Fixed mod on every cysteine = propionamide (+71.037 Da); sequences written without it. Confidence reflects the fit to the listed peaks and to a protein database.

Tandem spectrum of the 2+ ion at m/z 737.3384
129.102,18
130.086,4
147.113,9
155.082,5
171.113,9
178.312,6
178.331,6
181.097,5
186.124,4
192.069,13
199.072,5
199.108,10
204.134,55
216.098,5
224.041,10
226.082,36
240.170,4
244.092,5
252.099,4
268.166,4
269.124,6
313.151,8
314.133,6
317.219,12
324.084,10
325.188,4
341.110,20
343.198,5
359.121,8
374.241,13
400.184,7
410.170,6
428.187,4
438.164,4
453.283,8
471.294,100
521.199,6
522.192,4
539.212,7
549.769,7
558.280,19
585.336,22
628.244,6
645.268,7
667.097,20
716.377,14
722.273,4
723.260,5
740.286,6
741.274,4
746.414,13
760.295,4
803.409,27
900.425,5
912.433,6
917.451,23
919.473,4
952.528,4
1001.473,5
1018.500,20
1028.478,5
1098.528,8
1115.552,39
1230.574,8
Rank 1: ENDPTNSMNPGIGK
Conf.: confident
Chemical formula: C59H96N18O24S | Precursor error: +3.9 ppm | Share of listed intensity explained: 78% | Cleavages seen: 12 of 13 | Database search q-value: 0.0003 | Observed mass: 1472.662 Da | Stretches of unproven order: E1-N2
Fragment assignments: 471.294: y5 | 204.134: y2 | 1115.552: y11 | 226.082: b2-H2O | 803.409: y8 | 917.451: y9 | 585.336: y6 | 341.110: b3-H2O | 1018.500: y10 | 558.280: y11++ | 129.102: y1-H2O | 716.377: y7 | 374.241: y4 | 317.219: y3 | 199.108: PT internal | 171.113: GI internal | 147.113: y1 | 359.121: b3 | 1098.528: y11-NH3 | 1230.574: y12 | 313.151: PTN internal | 400.184: PTNS internal | 549.769: y11-NH3++ | 645.268: PTNSMN internal | 539.212: b5-H2O | 269.124: NPG internal | 740.286: b7-H2O | 314.133: DPT internal | 1001.473: y10-NH3 | 155.082: PG internal | 900.425: y9-NH3 | 244.092: b2 | 216.098: a2 | 181.097: PT-H2O internal | 186.124: y2-H2O | 325.188: PGIG internal | 438.164: b4-H2O | 130.086: y1-NH3 | 741.274: b7-NH3 | 268.166: PGI internal

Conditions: Experimental condition: organism: Arabidopsis thaliana; material: recombinant DMC1 protein purified from Escherichia coli; treatment: in vitro ubiquitination assay. Protease: trypsin. Data were collected on Orbitrap Fusion Lumos.